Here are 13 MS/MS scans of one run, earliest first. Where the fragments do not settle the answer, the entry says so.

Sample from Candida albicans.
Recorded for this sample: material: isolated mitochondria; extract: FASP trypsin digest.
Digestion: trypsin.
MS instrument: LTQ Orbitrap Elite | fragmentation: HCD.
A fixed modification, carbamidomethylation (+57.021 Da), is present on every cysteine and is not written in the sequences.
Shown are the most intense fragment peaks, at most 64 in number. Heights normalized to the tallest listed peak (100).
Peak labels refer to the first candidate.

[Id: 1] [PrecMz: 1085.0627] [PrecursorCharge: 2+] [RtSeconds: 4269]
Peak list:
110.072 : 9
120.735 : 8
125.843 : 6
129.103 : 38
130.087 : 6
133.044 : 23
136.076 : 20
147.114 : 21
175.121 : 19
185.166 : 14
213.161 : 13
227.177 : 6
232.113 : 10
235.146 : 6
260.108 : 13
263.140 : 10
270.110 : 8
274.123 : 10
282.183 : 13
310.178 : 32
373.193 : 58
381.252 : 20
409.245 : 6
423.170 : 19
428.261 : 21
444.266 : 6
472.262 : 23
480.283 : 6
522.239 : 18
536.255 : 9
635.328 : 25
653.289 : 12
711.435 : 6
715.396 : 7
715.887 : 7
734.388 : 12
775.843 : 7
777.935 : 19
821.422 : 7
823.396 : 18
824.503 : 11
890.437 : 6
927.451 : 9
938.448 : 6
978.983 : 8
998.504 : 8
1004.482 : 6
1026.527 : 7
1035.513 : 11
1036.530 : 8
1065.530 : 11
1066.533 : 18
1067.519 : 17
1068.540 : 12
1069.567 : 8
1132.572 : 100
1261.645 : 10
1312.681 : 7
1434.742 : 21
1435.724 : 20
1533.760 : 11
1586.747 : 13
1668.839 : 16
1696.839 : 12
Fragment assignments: y1 +K 147.114, y2 +Y 310.178, y3 +V 409.245, y4 +A 480.283, y9 938.448, y10 +P 1035.513, y11 +P 1132.572, y14 +SSK 1434.742, y16 +YV 1696.839, b2 +VL 213.161, b3 +C 373.193, b4 +V 472.262, b5 +Y 635.328, b6 +V 734.388, b7 +S 821.422, y1-H2O 129.103, y1-NH3 130.087, y19-NH3++ 1026.527, b8-H2O 890.437, a2 185.166, a4 444.266, int. CV-CO 232.113, int. VY-CO 235.146, int. CV 260.108, int. VY 263.140, int. LC 274.123, int. CVY 423.170, int. CVYV 522.239, int. LCVY 536.255, C(cam) immonium 133.044, Y immonium 136.076
Interpretation: VLCVYVSSKPPSAANDAVYK at M+1
Reliability: high, 99%
Alternative assignments: none in contention
Explained intensity: 60%

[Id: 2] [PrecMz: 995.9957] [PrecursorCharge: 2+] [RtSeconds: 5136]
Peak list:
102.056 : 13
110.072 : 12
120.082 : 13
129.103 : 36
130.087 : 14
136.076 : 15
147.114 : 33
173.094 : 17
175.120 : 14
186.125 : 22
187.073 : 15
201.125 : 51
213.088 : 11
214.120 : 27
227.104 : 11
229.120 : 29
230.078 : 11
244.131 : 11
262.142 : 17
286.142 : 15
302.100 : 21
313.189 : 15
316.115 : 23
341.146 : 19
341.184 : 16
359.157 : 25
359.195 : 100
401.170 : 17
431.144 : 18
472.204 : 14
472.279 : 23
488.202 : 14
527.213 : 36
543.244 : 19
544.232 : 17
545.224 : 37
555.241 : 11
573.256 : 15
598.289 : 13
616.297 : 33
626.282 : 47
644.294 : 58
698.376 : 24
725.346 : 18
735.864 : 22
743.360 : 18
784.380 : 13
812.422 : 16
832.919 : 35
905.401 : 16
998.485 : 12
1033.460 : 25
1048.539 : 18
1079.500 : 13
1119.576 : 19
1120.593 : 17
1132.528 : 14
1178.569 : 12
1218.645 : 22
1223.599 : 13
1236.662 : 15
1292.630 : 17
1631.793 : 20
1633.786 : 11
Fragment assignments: y1 +K 147.114, y2 +D 262.142, y3 +P 359.195, y4 +L 472.279, y6 +PE 698.376, y7 +N 812.422, y9 +HV 1048.539, y10 +A 1119.576, y11 +V 1218.645, b2 +DI 229.120, b5 +EGE 544.232, b10 1079.500, b11 +V 1178.569, b12 +N 1292.630, b15 +PEL 1631.793, y1-H2O 129.103, y1-NH3 130.087, y2-H2O 244.131, y3-H2O 341.184, a2 201.125, int. EGE 316.115, int. NPE 341.146, E immonium 102.056, H immonium 110.072
Interpretation: DIEGEEVVAHVNPELPDK at M+1
Reliability: high, 99%
Alternative assignments: none in contention
Explained intensity: 42%

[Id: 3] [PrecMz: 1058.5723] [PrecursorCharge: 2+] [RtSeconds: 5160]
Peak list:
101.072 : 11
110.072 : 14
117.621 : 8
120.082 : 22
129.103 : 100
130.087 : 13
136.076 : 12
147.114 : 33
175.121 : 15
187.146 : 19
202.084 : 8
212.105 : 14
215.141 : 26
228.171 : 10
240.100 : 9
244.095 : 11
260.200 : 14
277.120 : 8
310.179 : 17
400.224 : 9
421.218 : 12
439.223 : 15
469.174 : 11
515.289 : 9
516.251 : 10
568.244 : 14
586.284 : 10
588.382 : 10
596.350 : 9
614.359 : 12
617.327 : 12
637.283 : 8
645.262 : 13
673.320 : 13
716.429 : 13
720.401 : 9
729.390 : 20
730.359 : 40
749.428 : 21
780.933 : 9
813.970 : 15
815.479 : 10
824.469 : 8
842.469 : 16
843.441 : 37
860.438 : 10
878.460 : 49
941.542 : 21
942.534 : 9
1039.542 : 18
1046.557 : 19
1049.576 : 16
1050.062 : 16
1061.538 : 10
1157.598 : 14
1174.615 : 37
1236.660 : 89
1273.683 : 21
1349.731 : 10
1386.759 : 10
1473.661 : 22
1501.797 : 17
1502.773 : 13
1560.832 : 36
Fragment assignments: y1 +K 147.114, y2 +L 260.200, y5 +NTL 588.382, y6 +Q 716.429, y9 +TND 1046.557, y10 +Q 1174.615, y11 +V 1273.683, y12 +L 1386.759, y13 +D 1501.797, b2 +VK 228.171, b4 +GD 400.224, b6 +TL 614.359, b7 +D 729.390, b8 +L 842.469, b9 +V 941.542, y1-H2O 129.103, y1-NH3 130.087, y10-NH3 1157.598, b6-H2O 596.350, b8-H2O 824.469, p-NH3++ 1049.576, Q immonium 101.072
Interpretation: VKGDTLDLVQTNDQNTLLK at M+1
Reliability: high, 99%
Alternative assignments: none in contention
Explained intensity: 37%

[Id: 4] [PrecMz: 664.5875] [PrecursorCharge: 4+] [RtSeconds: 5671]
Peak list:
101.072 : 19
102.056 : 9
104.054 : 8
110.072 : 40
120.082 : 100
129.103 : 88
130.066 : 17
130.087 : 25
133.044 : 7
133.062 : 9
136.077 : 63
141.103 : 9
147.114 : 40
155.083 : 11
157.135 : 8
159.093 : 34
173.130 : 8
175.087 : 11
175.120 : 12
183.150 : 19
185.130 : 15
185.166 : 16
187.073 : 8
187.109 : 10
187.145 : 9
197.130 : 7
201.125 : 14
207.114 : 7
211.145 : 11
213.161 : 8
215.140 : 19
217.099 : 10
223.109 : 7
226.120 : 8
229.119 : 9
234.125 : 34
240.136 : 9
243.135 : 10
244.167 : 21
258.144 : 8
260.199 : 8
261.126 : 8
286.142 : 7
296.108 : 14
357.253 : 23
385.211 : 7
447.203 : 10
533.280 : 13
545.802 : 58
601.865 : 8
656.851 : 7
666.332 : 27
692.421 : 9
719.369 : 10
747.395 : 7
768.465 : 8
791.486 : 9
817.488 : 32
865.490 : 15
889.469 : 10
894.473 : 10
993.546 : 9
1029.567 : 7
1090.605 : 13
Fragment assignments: y1 +K 147.114, y2 +L 260.199, y3 +P 357.253, y7 817.488, y11++ 601.865, y1-H2O 129.103, y1-NH3 130.087, a2 234.125, int. LSG-H2O 240.136, int. LSG 258.144, Q immonium 101.072, M immonium 104.054, H immonium 110.072, F immonium 120.082, Y immonium 136.077
Interpretation: NFQMYHDSNSNLSGLKPISYPLK at M+2
Reliability: low, 55%
Alternative assignments: none in contention

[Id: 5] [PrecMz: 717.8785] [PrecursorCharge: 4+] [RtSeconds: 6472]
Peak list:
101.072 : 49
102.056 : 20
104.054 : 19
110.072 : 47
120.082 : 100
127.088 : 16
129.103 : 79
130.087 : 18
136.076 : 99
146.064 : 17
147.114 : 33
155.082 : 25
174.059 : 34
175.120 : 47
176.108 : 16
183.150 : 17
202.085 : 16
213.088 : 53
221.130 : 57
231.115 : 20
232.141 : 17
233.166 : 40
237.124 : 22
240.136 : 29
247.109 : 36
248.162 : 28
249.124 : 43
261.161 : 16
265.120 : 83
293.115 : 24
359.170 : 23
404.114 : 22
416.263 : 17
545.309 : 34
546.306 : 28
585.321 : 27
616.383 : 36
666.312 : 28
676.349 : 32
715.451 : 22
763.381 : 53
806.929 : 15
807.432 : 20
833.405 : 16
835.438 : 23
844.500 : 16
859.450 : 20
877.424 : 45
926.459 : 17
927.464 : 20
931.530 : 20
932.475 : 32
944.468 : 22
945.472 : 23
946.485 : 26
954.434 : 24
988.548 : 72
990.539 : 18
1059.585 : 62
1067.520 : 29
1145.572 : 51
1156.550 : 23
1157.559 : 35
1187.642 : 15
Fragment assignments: y1 +K 147.114, y2 +T 248.162, y10 1145.572, y14++ 806.929, y15++ +G 835.438, b2 +EY 293.115, y1-H2O 129.103, y1-NH3 130.087, y6-NH3++ 359.170, b9-H2O 954.434, b10-H2O 1067.520, a1 102.056, a2 265.120, Q immonium 101.072, H immonium 110.072, Y immonium 136.076, y14++ isotope 807.432
Interpretation: EYLSGVHEGLLGPLEKPQSVIDEETK at M+1
Reliability: low, 60%
Alternative assignments: none in contention

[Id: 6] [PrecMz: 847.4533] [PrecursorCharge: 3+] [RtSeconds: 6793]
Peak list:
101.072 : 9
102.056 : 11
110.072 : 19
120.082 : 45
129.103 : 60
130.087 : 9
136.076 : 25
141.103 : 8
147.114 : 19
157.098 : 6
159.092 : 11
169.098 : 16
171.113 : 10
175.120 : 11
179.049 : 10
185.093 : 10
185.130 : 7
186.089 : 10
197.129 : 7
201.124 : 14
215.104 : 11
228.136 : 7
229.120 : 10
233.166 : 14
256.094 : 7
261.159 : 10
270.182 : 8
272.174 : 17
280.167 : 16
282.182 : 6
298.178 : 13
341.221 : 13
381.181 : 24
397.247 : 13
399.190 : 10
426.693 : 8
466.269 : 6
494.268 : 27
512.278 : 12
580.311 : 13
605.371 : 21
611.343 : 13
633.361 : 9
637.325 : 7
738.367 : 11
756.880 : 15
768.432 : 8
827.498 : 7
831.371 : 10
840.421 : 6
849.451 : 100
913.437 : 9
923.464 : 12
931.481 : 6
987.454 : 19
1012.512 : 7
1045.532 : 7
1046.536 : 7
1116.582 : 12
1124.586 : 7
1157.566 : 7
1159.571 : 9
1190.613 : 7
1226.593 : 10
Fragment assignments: y1 +K 147.114, y5 605.371, y6 +Y 768.432, y7 +Y 931.481, y8 +N 1045.532, y9 +A 1116.582, b5++ 270.182, y1-H2O 129.103, y1-NH3 130.087, F immonium 120.082, Y immonium 136.076, y8 isotope 1046.536
Interpretation: KPTVLVDN[+0.9840]TSSPAIANYYPTFIK
Reliability: very low, 35%
Alternative assignments: KPTVLVDNTSSPAIANYYPTFIK at M+1 (very low, 30%)

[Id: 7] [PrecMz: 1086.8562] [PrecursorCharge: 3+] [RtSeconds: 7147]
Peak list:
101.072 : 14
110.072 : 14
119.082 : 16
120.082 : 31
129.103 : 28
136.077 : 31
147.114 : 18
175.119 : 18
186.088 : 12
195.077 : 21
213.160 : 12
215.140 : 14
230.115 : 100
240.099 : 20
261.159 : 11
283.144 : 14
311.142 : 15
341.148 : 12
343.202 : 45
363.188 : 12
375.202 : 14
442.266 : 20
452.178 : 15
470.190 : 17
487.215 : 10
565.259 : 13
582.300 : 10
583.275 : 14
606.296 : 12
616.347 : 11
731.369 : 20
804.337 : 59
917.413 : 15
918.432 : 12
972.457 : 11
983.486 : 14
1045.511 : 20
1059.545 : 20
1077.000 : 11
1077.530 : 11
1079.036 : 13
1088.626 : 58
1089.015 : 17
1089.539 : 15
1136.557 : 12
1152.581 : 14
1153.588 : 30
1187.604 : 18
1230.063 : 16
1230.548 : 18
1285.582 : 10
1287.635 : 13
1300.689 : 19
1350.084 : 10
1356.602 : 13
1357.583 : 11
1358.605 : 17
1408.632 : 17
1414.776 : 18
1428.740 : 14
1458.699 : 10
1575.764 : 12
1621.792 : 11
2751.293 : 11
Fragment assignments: y1 +R 175.119, y6 804.337, y7 +L 917.413, y8 +K 1045.511, y10 +LE 1287.635, y20++ 1230.063, y22++ +EQ 1358.605, b2 +TQ 230.115, b3 +I 343.202, b4 +V 442.266, y21-NH3++ 1285.582, y22-NH3++ 1350.084, int. PEN 341.148, int. PENE 470.190, Q immonium 101.072, F immonium 120.082, Y immonium 136.077
Interpretation: TQIVVEQTSTEQEYDAFLEKLPENECR at M+2
Reliability: fairly high, 90%
Alternative assignments: none in contention
Explained intensity: 38%

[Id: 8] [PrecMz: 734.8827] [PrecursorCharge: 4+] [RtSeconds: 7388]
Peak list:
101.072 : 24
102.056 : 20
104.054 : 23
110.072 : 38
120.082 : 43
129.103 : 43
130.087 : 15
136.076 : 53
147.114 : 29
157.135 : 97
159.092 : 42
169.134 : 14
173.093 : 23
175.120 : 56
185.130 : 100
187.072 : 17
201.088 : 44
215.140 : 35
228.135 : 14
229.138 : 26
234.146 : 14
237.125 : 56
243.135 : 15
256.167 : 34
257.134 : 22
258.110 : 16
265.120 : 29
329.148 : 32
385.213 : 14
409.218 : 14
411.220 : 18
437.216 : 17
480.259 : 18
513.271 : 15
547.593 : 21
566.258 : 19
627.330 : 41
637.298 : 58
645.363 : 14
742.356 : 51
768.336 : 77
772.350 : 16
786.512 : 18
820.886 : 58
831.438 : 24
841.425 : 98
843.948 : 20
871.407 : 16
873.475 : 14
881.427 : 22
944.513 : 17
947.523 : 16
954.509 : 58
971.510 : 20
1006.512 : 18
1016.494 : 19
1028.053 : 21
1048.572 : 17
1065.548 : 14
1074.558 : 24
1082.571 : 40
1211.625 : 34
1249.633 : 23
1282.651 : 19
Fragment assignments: y1 +R 175.120, y3 +FD 437.216, y4 +E 566.258, y5 +A 637.298, y6 +M 768.336, y7 +I 881.427, y9 +AL 1065.548, y11 +PS 1249.633, b8++ 411.220, b15++ 843.948, b18++ +PSA 971.510, b19++ +L 1028.053, int. TIHQ 480.259, Q immonium 101.072, E immonium 102.056, M immonium 104.054, H immonium 110.072, F immonium 120.082
Interpretation: KLADHGQAILCTIHQPSALIMAEFDR at M+1
Reliability: fairly high, 90%
Alternative assignments: none in contention
Explained intensity: 27%

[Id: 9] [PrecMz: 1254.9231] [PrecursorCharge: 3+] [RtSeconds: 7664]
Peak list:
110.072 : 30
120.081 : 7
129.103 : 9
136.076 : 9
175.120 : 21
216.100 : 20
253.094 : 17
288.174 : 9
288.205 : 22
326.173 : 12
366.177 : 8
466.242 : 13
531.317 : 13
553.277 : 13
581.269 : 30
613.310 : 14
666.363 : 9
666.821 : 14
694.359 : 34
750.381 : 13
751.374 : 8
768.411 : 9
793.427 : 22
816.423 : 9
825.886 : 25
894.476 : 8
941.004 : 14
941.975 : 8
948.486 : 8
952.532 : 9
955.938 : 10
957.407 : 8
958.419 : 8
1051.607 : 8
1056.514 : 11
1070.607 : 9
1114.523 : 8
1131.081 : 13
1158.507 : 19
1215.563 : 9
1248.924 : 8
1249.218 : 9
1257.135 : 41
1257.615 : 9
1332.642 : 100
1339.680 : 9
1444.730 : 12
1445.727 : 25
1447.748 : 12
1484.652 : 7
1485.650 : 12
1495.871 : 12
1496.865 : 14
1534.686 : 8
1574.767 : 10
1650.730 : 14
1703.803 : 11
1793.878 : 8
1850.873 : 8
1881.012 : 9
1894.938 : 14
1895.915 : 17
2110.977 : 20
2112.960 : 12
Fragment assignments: y1 +R 175.120, y3 +YQ 466.242, y4 +F 613.310, y5 +H 750.381, y10 1332.642, y10++ 666.821, y11 +I 1445.727, y12 +E 1574.767, y13 +E 1703.803, y14 +F 1850.873, y16 +PY 2110.977, y24++ 1484.652, b2 +TN 216.100, b5 +LDH 581.269, b6 +L 694.359, b7 +V 793.427, b8 +T 894.476, b15 1650.730, b15++ 825.886, b17++ +PY 955.938, b20++ +FEE 1158.507, a5 553.277, a6 666.363, int. DH 253.094, int. LDH 366.177, H immonium 110.072, F immonium 120.081, Y immonium 136.076
Interpretation: TNLDHLVTFGDANHDPYFEEIPENELHFYQR at M+2
Reliability: high, 99%
Alternative assignments: none in contention
Explained intensity: 56%

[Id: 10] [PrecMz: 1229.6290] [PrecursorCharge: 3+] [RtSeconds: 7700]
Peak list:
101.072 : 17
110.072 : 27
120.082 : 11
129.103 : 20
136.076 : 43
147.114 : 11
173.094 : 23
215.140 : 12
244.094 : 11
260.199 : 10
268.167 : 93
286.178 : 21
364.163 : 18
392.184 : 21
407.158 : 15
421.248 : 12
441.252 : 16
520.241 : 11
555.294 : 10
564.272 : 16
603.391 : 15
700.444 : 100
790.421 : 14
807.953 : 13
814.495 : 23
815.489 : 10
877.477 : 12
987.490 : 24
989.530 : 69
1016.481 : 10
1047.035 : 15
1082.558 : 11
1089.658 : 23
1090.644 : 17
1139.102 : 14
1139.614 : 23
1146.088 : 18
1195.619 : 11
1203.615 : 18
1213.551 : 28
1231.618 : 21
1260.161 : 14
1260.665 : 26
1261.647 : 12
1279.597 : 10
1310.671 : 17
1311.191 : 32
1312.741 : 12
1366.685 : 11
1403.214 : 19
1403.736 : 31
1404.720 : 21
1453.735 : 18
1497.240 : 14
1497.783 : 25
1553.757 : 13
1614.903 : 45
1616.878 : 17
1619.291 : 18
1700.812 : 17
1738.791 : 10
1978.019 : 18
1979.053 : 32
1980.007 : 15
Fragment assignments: y1 +K 147.114, y2 +L 260.199, y5 +PFV 603.391, y6 +P 700.444, y7 +N 814.495, y9 +FK 1089.658, y14 1614.903, y14++ 807.953, y17 +PEH 1978.019, y17++ 989.530, y18++ +D 1047.035, y19++ +A 1082.558, y20++ +L 1139.102, y21++ +E 1203.615, y22++ +I 1260.161, y23++ +T 1310.671, y25++ +GQ 1403.214, y26++ +T 1453.735, y27++ +S 1497.240, b2 +AT 173.094, b3 +I 286.178, b5 +YD 564.272, b12 1279.597, y1-H2O 129.103, b3-H2O 268.167, int. TI 215.140, int. DQ 244.094, int. PEH 364.163, int. IYD 392.184, int. YDQ 407.158, int. PPFV 441.252, int. IYDQ 520.241, Q immonium 101.072, H immonium 110.072, F immonium 120.082, Y immonium 136.076, y20++ isotope 1139.614, y22++ isotope 1260.665
Interpretation: ATIYDQSTGQTIELADPEHPELADFKNPPFVLK at M+2
Reliability: fairly high, 95%
Alternative assignments: none in contention
Explained intensity: 67%

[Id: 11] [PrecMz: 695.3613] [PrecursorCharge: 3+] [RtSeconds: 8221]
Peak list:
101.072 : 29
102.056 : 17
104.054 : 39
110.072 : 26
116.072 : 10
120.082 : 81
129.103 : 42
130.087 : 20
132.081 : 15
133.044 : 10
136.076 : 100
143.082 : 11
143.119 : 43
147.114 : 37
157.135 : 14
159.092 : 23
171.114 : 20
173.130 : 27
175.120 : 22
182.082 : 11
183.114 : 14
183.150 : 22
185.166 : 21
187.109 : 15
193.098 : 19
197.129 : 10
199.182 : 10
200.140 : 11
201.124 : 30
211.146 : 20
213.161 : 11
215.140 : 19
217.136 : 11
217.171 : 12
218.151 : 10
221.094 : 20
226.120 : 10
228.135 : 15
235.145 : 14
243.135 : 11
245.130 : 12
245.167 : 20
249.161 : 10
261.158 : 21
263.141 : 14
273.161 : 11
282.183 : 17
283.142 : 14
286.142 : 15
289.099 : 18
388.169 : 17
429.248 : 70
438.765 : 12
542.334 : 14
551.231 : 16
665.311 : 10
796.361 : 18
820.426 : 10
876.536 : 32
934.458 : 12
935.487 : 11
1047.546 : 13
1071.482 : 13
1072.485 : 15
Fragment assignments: y1 +K 147.114, y2 +A 218.151, y8++ 438.765, b2 +CQ 289.099, b3 +V 388.169, b4 +Y 551.231, y1-H2O 129.103, y1-NH3 130.087, y2-H2O 200.140, y2-NH3 201.124, a1 133.044, int. PLA 282.183, Q immonium 101.072, M immonium 104.054, Y immonium 136.076
Interpretation: CQVYIQN[+0.9840]GMLPLAYTLAK
Reliability: medium, 65%
Alternative assignments: none in contention

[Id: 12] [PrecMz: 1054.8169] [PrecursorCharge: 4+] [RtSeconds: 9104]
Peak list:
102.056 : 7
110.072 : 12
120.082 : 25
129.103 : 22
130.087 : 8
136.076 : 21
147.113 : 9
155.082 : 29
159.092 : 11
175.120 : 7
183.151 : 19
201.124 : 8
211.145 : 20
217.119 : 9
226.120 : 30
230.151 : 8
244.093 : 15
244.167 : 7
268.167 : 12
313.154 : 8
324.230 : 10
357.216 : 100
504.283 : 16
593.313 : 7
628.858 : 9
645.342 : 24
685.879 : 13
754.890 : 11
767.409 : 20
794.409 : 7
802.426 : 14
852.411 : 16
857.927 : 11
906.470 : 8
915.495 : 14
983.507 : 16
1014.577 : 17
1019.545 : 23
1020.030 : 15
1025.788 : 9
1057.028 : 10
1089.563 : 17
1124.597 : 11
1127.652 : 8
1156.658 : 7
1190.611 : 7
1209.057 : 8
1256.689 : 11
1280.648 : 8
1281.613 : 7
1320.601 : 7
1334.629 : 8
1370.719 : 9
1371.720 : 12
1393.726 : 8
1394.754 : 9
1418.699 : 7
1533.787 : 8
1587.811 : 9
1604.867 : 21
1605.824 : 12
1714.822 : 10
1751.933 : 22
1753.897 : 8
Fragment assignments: y1 +K 147.113, y5 645.342, y15 1714.822, y15++ 857.927, y20++ 1124.597, y38++++ 1025.788, b2 +LP 211.145, b3 +G 268.167, b9 906.470, b10 +I 1019.545, b14 1393.726, b15++ +D 754.890, b19++ 983.507, y1-H2O 129.103, y1-NH3 130.087, a2 183.151, int. IPI 324.230, E immonium 102.056, H immonium 110.072, F immonium 120.082, Y immonium 136.076, W immonium 159.092
Interpretation: LPGISETAHIFAGVDVTKEPIPILPTVHYNMGGIPTNWK at M+3
Reliability: fairly high, 90%
Alternative assignments: none in contention
Explained intensity: 35%

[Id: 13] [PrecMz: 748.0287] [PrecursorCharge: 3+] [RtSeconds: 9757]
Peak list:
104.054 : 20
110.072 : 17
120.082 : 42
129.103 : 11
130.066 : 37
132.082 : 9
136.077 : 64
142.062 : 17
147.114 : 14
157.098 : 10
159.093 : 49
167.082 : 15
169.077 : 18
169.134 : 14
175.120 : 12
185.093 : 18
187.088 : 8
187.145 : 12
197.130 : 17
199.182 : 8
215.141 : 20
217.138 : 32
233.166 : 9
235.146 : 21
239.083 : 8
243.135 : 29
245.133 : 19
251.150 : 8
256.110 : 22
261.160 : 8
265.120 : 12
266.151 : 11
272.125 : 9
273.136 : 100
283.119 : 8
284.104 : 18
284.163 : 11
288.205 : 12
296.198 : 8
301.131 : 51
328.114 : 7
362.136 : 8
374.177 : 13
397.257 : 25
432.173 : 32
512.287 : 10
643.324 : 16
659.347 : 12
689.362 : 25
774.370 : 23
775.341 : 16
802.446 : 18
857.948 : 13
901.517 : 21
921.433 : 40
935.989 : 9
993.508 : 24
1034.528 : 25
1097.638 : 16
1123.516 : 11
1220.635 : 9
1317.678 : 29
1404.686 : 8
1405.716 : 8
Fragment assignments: y1 +K 147.114, y3 +HI 397.257, y4 +D 512.287, y5 +M 643.324, y6 +M 774.370, y7 +F 921.433, y8 +L 1034.528, y10 +SV 1220.635, y11 +P 1317.678, y11++ 659.347, y12 +S 1404.686, b2 +NW 301.131, b3 +M 432.173, y1-H2O 129.103, b2-H2O 283.119, b2-NH3 284.104, a2 273.136, int. SP-CO 157.098, int. SP-H2O 167.082, int. SP 185.093, int. LE-CO 215.141, int. ML-CO 217.138, int. LF-CO 233.166, int. LE 243.135, int. ML 245.133, int. HI 251.150, int. LF 261.160, int. PSV-H2O 266.151, int. SPS 272.125, int. PSV 284.163, int. MLE 374.177, M immonium 104.054, H immonium 110.072, F immonium 120.082, Y immonium 136.077, W immonium 159.093
Interpretation: NWMLEYSPSVLFMMDHIK at M+1
Reliability: high, 99%
Alternative assignments: none in contention
Explained intensity: 67%